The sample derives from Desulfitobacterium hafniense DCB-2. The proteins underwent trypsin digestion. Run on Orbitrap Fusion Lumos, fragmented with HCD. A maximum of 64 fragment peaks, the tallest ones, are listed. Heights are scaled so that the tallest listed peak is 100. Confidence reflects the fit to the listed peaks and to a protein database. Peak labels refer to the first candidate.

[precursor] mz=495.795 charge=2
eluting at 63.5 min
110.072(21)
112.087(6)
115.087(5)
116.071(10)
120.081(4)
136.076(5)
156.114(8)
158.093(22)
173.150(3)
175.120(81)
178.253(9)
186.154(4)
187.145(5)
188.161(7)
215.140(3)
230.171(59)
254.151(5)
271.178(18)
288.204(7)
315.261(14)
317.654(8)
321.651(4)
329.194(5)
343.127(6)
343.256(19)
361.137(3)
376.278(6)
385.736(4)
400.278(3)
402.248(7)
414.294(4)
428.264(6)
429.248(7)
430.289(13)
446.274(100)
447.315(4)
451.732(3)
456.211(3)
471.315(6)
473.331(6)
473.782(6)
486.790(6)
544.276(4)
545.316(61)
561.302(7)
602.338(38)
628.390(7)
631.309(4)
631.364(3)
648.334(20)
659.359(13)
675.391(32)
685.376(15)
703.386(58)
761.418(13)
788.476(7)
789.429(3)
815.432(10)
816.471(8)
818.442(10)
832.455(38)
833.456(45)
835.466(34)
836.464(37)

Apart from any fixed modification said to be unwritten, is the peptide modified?
Yes. Present: a TMT 6/10/11-plex tag on the N-terminus.

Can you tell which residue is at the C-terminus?
Arginine, symbol R.

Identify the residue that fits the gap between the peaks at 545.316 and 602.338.
With a residue mass of 57.021, glycine (G) matches the gap of 57.022.

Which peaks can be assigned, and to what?
175.12 → y1
288.20 → y2
446.27 → y4
561.30 → y5
648.33 → y6
343.26 → b1
430.29 → b2
545.32 → b3
602.34 → b4
703.39 → b5
816.47 → b6
158.09 → y1-17
271.18 → y2-17
428.26 → y4-18
429.25 → y4-17
544.28 → y5-17
631.31 → y6-17
685.38 → b5-18
315.26 → a1
675.39 → a5
788.48 → a6
486.79 → prec-18^2
187.15 → int. TL-28
215.14 → int. TL
361.14 → int. SDGT
112.09 → immonium R-17
230.17 → whole tag

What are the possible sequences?
(+229.16)-LSDGTLR
Conf.: 0.99
Not ruled out: none